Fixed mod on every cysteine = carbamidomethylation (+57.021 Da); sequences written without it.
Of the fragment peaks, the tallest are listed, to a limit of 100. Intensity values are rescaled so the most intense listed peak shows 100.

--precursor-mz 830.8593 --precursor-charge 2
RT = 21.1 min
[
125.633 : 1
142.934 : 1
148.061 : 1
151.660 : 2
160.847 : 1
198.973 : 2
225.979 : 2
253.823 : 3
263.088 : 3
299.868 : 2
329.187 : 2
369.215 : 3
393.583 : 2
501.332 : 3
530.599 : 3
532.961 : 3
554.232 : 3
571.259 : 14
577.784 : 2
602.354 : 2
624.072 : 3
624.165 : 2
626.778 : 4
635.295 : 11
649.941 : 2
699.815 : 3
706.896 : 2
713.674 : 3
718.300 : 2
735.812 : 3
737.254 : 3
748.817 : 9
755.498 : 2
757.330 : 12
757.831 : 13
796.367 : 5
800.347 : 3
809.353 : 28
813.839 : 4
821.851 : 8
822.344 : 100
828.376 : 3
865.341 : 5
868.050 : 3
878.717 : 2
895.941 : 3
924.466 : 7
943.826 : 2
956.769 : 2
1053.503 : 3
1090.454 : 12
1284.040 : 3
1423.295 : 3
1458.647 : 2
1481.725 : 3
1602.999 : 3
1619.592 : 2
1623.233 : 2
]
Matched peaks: 148.061: y1 | 263.088: y2 | 737.254: y6 | 865.341: y7 | 1090.454: y10 | 571.259: b4 | 796.367: b7 | 924.466: b8 | 1053.503: b9 | 577.784: b10 2+ | 635.295: b11 2+ | 699.815: b12 2+ | 757.330: b13 2+ | 554.232: b4-NH3 | 626.778: b11-NH3 2+ | 748.817: b13-NH3 2+ | 821.851: precursor-H2O 2+ | 822.344: precursor-NH3 2+ | 757.831: b13 2+ M+1
Putative peptide: (carb)-RQNEPGAKETDEDE
P(correct): 80%
Precursor neutral mass: 1659.704 Da

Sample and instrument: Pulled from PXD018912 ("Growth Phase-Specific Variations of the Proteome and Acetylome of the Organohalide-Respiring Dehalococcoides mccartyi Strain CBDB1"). The specimen is from Dehalococcoides mccartyi CBDB1. Sample details: strain: CBDB1; material: cells; medium: carbonate-buffered synthetic medium with acetate, hydrogen and 1,2,3-trichlorobenzene. Protease used: trypsin.